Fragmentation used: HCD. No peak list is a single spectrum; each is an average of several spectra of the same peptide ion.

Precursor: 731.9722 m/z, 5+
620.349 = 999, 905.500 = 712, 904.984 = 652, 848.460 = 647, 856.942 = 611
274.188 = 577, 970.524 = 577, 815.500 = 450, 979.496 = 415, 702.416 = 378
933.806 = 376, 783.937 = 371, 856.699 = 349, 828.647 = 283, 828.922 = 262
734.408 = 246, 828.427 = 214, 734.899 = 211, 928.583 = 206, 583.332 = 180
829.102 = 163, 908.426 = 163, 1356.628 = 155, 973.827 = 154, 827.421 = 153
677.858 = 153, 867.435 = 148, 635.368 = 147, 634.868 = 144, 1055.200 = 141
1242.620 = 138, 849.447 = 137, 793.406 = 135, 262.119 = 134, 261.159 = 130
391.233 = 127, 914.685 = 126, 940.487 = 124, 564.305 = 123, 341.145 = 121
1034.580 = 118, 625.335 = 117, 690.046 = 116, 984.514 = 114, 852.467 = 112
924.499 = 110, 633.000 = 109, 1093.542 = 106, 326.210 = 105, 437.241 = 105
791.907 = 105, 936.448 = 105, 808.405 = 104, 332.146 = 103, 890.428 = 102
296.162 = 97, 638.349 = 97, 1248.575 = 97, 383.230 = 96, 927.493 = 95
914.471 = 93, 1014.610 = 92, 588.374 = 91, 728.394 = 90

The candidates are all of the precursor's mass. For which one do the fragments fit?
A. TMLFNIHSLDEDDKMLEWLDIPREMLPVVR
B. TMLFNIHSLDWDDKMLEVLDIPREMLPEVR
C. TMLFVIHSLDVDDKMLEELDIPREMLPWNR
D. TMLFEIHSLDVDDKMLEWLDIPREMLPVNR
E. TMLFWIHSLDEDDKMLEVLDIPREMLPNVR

Choose B, TMLFNIHSLDWDDKMLEVLDIPREMLPEVR. b and y ions matched to peaks: 5 for A, 15 for B, 2 for C, 1 for D and 2 for E.

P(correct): 0.99
Fragment annotation:
y2	274.19
y10(2+)	620.35
y11(2+)	677.86
y12(2+)	734.41
y13(2+)	783.94
y14(2+)	848.46
y15(2+)	904.98
y16(2+)	970.52
y17(2+)	1034.58
y17(3+)	690.05
y18(3+)	728.39
y20(2+)	1242.62
y23(3+)	933.81
y24(3+)	979.50
y26(3+)	1055.20
int(LF)	261.16
int(FN)	262.12
y12(2+) iso1	734.90
y15(2+) iso1	905.50